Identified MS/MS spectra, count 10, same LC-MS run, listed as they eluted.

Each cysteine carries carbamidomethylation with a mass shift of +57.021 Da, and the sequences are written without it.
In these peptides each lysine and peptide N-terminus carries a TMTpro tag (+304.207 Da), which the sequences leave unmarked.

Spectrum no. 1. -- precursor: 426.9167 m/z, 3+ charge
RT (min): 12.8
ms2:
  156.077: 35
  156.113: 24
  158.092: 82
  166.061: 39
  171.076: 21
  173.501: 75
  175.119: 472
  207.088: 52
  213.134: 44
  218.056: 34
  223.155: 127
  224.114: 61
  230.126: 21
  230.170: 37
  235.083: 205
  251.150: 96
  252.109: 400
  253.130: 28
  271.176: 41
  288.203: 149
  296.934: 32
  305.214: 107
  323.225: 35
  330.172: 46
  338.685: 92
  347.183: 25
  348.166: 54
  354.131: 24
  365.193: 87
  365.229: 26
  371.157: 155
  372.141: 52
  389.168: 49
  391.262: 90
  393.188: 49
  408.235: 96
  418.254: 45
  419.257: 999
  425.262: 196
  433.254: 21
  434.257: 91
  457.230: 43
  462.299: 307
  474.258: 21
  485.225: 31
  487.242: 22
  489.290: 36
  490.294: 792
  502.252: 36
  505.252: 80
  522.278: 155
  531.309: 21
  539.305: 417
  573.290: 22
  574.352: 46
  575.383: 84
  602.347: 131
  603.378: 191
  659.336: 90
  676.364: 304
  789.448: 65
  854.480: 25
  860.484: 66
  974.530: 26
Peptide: NAIHNHIR [secure]
Error: +0.4 ppm | Explained intensity: 78% | Bonds covered: 7 of 7 | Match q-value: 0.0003
Peak assignments:
y1-NH3 158.092
y1 175.119
y3^2 213.134
int. IH-CO 223.155
int. HN-CO 224.114
int. IH 251.150
int. HN 252.109
y2-NH3 271.176
y2 288.203
whole tag 305.214
y5-NH3^2 330.172
y5^2 338.685
int. IHN 365.193
int. HNH 389.168
a1 391.262
y3-NH3 408.235
b1 419.257
y3 425.262
a2 462.299
b2 490.294
int. IHNH 502.252
y4-NH3 522.278
y4 539.305
a3 575.383
b3 603.378
y5-NH3 659.336
y5 676.364
y6 789.448
b5 854.480
y7 860.484

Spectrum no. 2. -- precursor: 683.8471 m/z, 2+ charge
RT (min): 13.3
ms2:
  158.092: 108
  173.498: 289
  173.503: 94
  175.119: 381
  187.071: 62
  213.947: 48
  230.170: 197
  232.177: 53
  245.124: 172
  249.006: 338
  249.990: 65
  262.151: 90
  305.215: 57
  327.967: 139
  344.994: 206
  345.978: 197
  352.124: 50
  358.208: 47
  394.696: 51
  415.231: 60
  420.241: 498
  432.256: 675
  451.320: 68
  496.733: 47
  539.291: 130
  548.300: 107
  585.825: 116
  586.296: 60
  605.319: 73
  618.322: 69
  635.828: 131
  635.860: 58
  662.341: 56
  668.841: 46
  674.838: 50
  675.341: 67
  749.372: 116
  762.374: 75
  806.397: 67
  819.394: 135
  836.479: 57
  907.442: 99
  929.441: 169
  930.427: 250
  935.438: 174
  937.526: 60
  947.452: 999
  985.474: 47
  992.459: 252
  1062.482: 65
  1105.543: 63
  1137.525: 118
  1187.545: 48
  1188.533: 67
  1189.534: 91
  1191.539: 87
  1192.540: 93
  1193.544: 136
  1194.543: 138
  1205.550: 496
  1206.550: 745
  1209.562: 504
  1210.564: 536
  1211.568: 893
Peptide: DQGGSGEGLSR [secure]
Error: -0.9 ppm | Explained intensity: 43% | Bonds covered: 10 of 10 | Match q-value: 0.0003
Peak assignments:
y1-NH3 158.092
y1 175.119
int. GE 187.071
y2-NH3 245.124
y2 262.151
whole tag 305.215
y3-NH3 358.208
y4-NH3 415.231
b1 420.241
y4 432.256
b2 548.300
b3 605.319
y6 618.322
b4 662.341
p-H2O^2 674.838
p-H2O^2+i 675.341
b5 749.372
y8 762.374
b6 806.397
y9 819.394
a7 907.442
y10-H2O 929.441
y10-NH3 930.427
b7 935.438
y10 947.452
b8 992.459
b9 1105.543

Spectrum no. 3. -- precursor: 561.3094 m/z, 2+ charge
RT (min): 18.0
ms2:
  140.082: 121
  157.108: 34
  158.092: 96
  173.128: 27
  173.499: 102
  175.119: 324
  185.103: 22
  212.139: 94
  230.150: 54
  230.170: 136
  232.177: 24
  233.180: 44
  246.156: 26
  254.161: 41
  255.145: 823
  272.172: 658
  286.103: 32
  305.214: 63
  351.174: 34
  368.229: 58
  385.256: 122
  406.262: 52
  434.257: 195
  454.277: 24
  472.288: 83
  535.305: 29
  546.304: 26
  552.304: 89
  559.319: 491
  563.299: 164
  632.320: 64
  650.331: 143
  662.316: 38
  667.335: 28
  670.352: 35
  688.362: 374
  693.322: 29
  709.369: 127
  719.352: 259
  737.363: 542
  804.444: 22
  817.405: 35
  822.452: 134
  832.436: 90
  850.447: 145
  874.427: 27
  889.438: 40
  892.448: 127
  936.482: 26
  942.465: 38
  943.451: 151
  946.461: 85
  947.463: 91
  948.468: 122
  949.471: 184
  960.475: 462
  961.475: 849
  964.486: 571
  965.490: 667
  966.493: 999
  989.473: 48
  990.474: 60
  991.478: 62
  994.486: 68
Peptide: EESSIPR [secure]
Error: -0.6 ppm | Explained intensity: 49% | Bonds covered: 6 of 6 | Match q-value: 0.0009
Peak assignments:
y1-H2O 157.108
y1-NH3 158.092
y1 175.119
y2-H2O 254.161
y2-NH3 255.145
y2 272.172
whole tag 305.214
y3-NH3 368.229
y3 385.256
a1 406.262
b1 434.257
y4-H2O 454.277
y4 472.288
a2 535.305
p-H2O^2 552.304
y5 559.319
b2 563.299
b3-H2O 632.320
b3 650.331
y6-H2O 670.352
y6 688.362
a4 709.369
b4-H2O 719.352
b4 737.363
a5 822.452
b5-H2O 832.436
b5 850.447

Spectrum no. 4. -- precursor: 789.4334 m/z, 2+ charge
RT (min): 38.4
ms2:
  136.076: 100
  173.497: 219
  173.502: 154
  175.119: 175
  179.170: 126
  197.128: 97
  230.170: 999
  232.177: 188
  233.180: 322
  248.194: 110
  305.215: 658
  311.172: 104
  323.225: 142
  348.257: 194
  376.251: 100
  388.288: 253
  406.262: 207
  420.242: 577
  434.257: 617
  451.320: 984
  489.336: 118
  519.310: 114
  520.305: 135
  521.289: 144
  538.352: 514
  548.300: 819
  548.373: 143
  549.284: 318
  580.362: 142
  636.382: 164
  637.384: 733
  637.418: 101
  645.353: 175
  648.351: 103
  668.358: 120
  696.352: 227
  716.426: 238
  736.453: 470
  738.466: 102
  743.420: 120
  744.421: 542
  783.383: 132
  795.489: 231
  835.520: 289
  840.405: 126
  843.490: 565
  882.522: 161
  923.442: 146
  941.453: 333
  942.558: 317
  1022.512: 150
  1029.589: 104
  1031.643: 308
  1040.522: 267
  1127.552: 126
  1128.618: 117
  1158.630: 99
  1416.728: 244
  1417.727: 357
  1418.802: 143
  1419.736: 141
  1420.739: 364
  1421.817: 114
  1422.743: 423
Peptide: DEFSGTVSK [secure]
Error: -4.5 ppm | Explained intensity: 33% | Bonds covered: 8 of 8 | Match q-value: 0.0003
Peak assignments:
whole tag 305.215
b1 420.242
y1 451.320
a2 521.289
y2 538.352
b2 549.284
y3 637.418
a3 668.358
b3 696.352
y4 738.466
b4 783.383
y5 795.489
b5 840.405
y6 882.522
b6-H2O 923.442
b6 941.453
b7-H2O 1022.512
y7 1029.589
b7 1040.522
b8 1127.552
y8 1158.630
Another precursor seems to contribute: ENPVVVGEK (2+, m/z 789.97): b2 548.300, y2 580.362, y3 637.384, b3 645.353, y4 736.453, b4 744.421, y5 835.520, b5 843.490, b6 942.558, y7 1031.643, b8 1128.618

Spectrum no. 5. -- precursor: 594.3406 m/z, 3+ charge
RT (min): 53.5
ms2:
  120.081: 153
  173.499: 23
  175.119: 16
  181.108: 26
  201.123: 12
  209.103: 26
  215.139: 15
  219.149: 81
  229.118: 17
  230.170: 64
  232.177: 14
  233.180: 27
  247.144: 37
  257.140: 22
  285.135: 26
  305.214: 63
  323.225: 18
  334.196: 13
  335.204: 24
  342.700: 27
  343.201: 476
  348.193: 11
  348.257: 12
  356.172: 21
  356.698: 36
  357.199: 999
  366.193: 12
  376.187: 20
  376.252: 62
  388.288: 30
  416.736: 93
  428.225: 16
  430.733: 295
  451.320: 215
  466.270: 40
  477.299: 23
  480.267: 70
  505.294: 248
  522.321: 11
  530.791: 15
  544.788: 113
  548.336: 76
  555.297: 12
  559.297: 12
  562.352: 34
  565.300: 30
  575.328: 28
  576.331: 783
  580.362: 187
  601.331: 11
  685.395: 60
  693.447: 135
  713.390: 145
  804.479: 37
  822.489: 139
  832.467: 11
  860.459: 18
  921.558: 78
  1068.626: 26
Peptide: AEAHFVELEK [secure]
Error: -0.9 ppm | Explained intensity: 80% | Bonds covered: 9 of 9 | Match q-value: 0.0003
Peak assignments:
imm(F) 120.081
int. AH-CO 181.108
int. VE-CO 201.123
int. AH 209.103
int. FV-CO 219.149
int. VE 229.118
int. FV 247.144
int. HF-CO 257.140
int. HF 285.135
whole tag 305.214
b4-H2O^2 348.193
a1 348.257
int. AHF 356.172
b4^2 357.199
int. FVE 376.187
b1 376.252
b5^2 430.733
y1 451.320
a2 477.299
b6^2 480.267
b2 505.294
b7^2 544.788
a3 548.336
y2-H2O 562.352
b3 576.331
y2 580.362
b8^2 601.331
a4 685.395
y3 693.447
b4 713.390
y4-H2O 804.479
y4 822.489
a5 832.467
b5 860.459
y5 921.558
y6 1068.626

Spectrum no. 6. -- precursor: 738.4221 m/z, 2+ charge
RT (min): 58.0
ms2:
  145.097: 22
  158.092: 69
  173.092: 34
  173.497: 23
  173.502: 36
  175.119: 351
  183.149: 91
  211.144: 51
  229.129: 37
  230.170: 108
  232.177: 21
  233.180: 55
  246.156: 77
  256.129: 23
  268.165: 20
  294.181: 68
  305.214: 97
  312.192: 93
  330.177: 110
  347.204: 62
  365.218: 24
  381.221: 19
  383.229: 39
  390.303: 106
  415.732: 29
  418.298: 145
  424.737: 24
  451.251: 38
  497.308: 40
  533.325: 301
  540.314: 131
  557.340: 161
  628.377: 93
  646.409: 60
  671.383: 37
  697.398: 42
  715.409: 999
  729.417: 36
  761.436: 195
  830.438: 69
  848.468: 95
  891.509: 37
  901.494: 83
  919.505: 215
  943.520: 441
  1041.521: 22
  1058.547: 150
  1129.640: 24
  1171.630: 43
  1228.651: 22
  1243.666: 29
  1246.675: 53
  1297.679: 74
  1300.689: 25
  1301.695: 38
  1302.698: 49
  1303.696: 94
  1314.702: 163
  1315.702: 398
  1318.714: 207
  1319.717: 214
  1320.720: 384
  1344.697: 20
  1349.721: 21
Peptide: LDIDSAPITAR [secure]
Error: -1.3 ppm | Explained intensity: 67% | Bonds covered: 9 of 10 | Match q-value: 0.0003
Peak assignments:
int. TA-CO 145.097
y1-NH3 158.092
int. TA 173.092
y1 175.119
int. PI-CO 183.149
int. PI 211.144
y2-NH3 229.129
y2 246.156
int. SAP 256.129
int. PIT-H2O 294.181
whole tag 305.214
int. PIT 312.192
y3-NH3 330.177
y3 347.204
int. APIT 383.229
a1 390.303
b1 418.298
b2 533.325
y5-NH3 540.314
y5 557.340
y6 628.377
b3 646.409
y7-H2O 697.398
y7 715.409
p-H2O^2 729.417
b4 761.436
y8 830.438
b5 848.468
a6 891.509
b6-H2O 901.494
b6 919.505
y9 943.520
y10-NH3 1041.521
y10 1058.547
b8 1129.640

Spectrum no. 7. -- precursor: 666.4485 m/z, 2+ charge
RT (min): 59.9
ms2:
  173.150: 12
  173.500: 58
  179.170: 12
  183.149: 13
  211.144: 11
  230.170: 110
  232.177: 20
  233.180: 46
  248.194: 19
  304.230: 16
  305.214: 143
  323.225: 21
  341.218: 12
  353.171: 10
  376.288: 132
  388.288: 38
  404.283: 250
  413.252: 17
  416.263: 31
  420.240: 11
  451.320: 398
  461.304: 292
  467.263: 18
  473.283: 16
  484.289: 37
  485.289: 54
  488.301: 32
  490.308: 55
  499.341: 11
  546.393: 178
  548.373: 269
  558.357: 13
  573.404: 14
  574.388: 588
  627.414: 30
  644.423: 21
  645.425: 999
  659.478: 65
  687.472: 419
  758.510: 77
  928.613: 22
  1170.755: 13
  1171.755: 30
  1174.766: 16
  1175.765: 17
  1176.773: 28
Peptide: VGIIPPK [secure]
Error: -0.7 ppm | Explained intensity: 83% | Bonds covered: 6 of 6 | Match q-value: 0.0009
Peak assignments:
int. IP-CO 183.149
int. IP 211.144
whole tag 305.214
a1 376.288
b1 404.283
y1 451.320
b2 461.304
a3 546.393
y2 548.373
b3 574.388
y3-H2O 627.414
y3 645.425
a4 659.478
b4 687.472
y4 758.510
y6 928.613

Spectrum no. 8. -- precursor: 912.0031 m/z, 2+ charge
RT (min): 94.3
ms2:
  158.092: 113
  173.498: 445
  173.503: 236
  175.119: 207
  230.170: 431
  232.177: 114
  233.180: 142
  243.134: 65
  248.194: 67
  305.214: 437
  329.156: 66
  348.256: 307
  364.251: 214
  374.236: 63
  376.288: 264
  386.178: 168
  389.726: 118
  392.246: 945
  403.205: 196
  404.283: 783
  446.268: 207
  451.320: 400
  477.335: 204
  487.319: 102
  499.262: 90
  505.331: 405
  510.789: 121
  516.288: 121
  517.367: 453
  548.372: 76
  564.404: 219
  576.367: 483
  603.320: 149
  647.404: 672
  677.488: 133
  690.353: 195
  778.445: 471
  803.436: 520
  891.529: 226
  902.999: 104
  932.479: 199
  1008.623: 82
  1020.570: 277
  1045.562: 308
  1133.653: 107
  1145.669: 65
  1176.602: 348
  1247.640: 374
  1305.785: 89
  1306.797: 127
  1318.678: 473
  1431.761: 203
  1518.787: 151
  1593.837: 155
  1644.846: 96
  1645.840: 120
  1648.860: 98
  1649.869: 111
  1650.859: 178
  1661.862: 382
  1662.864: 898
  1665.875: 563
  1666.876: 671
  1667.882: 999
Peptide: SIAAMLELSSIGGGGR [secure]
Error: -1.5 ppm | Explained intensity: 48% | Bonds covered: 12 of 15 | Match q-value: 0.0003
Peak assignments:
y1-NH3 158.092
y1 175.119
int. LE 243.134
whole tag 305.214
y4-NH3 329.156
a1 364.251
y5-NH3 386.178
b1 392.246
y5 403.205
a2 477.335
b2-H2O 487.319
y6-NH3 499.262
b2 505.331
y6 516.288
a3 548.372
b3 576.367
y7 603.320
b4 647.404
y8 690.353
b5 778.445
y9 803.436
b6 891.529
p-H2O^2 902.999
y10 932.479
b7 1020.570
y11 1045.562
b8 1133.653
y12 1176.602
y13 1247.640
y14 1318.678
y15 1431.761

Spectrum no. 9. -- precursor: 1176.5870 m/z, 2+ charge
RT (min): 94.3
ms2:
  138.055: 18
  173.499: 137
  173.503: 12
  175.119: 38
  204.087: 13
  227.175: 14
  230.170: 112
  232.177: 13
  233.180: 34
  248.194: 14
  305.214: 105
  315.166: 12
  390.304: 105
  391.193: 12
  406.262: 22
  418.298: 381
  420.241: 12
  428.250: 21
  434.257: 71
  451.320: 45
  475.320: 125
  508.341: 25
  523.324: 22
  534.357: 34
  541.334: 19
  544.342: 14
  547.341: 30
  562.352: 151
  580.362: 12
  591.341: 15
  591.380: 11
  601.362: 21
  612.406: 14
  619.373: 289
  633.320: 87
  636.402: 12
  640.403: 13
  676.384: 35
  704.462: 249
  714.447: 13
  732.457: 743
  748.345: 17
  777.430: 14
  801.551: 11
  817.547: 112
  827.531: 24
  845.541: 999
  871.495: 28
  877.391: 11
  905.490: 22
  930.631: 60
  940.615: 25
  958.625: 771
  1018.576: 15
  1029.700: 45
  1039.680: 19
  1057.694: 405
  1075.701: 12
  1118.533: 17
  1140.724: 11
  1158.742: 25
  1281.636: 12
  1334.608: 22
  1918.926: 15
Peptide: ELETQISELQEDLESER [probable]
Error: -3.0 ppm | Explained intensity: 9% | Bonds covered: 12 of 16 | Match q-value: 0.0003
Peak assignments:
y1 175.119
whole tag 305.214
y3 391.193
a1 406.262
b1 434.257
b2 547.341
y5 633.320
b3 676.384
y6 748.345
b4 777.430
y7 877.391
b5 905.490
b6 1018.576
y9 1118.533
y11 1334.608
y16 1918.926

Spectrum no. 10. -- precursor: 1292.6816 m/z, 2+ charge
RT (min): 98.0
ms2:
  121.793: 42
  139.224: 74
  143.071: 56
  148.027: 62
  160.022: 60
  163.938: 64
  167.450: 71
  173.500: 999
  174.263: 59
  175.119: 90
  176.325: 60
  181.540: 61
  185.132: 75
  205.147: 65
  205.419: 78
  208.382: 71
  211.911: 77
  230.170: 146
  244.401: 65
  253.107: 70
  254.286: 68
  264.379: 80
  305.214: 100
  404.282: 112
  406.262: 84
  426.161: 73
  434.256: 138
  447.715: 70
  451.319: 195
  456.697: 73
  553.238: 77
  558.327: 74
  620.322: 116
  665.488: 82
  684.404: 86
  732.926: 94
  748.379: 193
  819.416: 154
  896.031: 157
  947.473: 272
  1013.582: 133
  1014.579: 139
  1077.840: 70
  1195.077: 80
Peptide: EGEQAQPLGDLEPEAMLAILR [probable]
Error: -2.0 ppm | Explained intensity: 28% | Bonds covered: 7 of 20 | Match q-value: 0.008
Peak assignments:
y1 175.119
whole tag 305.214
a1 406.262
b1 434.256
b3 620.322
b4 748.379
b5 819.416
b6 947.473
y9 1013.582
y9+i 1014.579

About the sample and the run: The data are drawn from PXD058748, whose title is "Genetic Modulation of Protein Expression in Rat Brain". Organism(s): Rattus norvegicus. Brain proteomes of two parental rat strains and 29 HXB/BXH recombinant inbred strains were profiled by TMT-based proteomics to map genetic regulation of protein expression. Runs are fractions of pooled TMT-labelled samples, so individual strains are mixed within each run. Digestion protease: trypsin. MS/MS on Orbitrap Fusion, fragmentation by HCD.